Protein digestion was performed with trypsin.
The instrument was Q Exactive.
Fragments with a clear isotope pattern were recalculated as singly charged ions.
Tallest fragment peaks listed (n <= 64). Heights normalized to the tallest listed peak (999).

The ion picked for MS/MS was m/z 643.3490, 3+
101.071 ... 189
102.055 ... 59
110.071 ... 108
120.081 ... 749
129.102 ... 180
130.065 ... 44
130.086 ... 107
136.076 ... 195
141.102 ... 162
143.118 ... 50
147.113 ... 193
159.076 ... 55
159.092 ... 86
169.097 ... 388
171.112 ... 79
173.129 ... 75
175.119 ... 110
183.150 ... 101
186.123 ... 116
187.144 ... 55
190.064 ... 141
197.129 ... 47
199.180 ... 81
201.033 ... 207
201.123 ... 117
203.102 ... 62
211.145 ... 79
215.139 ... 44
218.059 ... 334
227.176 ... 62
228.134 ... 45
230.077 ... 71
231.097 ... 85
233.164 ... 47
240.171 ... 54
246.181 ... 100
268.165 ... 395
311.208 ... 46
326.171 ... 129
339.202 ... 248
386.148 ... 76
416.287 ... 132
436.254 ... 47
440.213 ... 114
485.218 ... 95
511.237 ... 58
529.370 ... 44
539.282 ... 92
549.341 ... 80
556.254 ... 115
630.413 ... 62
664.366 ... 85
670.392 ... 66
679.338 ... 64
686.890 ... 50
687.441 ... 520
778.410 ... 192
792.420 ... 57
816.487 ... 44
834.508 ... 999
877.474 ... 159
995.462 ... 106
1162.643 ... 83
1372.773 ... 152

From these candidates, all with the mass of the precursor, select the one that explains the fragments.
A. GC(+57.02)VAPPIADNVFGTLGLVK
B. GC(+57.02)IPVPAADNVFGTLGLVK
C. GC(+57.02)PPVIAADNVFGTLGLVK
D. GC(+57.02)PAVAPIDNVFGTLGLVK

Selected: D, GC(+57.02)PAVAPIDNVFGTLGLVK. The b and y ion matches total 11 for A, 10 for B, 11 for C and 15 for D.

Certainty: firm, 99%
Assignments:
120.081	imm(F)
129.102	y1-18
130.086	y1-17
141.102	internal PA-28
143.118	internal AV-28
147.113	y1
159.076	internal GT
169.097	internal PA
171.112	internal AV
183.150	internal PI-28
187.144	internal TL-28
190.064	a2
197.129	internal TL-18
211.145	internal PI
215.139	internal TL
218.059	b2
230.077	internal DN
246.181	y2
268.165	internal PAV
326.171	internal PID
339.202	internal PAVA
386.148	b4
416.287	y4
436.254	internal PAVAP
440.213	internal PIDN
485.218	b5
529.370	y5
539.282	internal PIDNV
549.341	internal PAVAPI
556.254	b6
630.413	y6
686.890	y13^2+
687.441	y7
834.508	y8
995.462	b10
1162.643	y11
1372.773	y13